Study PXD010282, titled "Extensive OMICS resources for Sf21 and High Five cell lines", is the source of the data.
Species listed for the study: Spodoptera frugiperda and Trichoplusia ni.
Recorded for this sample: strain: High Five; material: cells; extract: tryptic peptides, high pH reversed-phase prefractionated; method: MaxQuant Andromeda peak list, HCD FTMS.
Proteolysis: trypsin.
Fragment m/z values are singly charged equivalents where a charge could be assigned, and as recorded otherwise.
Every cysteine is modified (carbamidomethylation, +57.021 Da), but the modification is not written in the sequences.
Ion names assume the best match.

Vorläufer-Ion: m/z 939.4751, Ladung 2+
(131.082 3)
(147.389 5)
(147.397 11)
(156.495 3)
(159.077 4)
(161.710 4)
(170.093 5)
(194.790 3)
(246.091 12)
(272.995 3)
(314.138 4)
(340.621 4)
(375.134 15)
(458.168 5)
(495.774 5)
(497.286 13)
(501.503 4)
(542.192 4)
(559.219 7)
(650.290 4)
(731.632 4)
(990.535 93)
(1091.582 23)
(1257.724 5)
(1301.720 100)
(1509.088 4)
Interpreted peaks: y5 497.286; y10 990.535; y10++ 495.774; y11 +T 1091.582; y13 +PI 1301.720; b2 +NM 246.091; b3 +E 375.134; b4-H2O 458.168; b5-H2O 559.219
Likeliest peptide: NMETTPITPPPTTPPGAR
Posterior probability: 90%
Formula: C81H132N22O27S
Calculated mass: 1876.9353 Da
Cleavages seen: 6 of 17
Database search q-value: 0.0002
From protein: Dedicator of cytokinesis protein 1 isoform X1 (LOC113495489, A0A7E5VP45)
Species: Trichoplusia ni